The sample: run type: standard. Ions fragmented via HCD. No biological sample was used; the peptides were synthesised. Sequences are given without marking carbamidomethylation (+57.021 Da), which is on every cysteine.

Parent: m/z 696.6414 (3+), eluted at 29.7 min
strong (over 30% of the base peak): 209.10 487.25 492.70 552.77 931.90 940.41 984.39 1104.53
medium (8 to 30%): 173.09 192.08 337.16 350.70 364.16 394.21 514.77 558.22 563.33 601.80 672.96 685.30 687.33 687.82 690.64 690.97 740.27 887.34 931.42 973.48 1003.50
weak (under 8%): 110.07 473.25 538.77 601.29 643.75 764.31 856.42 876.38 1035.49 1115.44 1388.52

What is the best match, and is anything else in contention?
AHQLLHSGEMPFSCECGK
How sure: secure
Close rivals: n/a

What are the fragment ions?
110.07 = immonium H, 209.10 = b2, 337.16 = b3, 350.70 = b6++, 364.16 = y3, 394.21 = b7++, 487.25 = b9++, 492.70 = y8++, 552.77 = b10++, 558.22 = y9++, 563.33 = b5, 601.29 = b11++, 601.80 = b11++ isotope, 672.96 = y17+++, 690.64 = precursor-H2O+++, 690.97 = precursor-NH3+++, 740.27 = y6, 876.38 = y15++, 887.34 = y7, 931.42 = y16-H2O++, 931.90 = y16-NH3++, 940.41 = y16++, 973.48 = b9, 984.39 = y8, 1104.53 = b10, 1115.44 = y9, 1388.52 = y12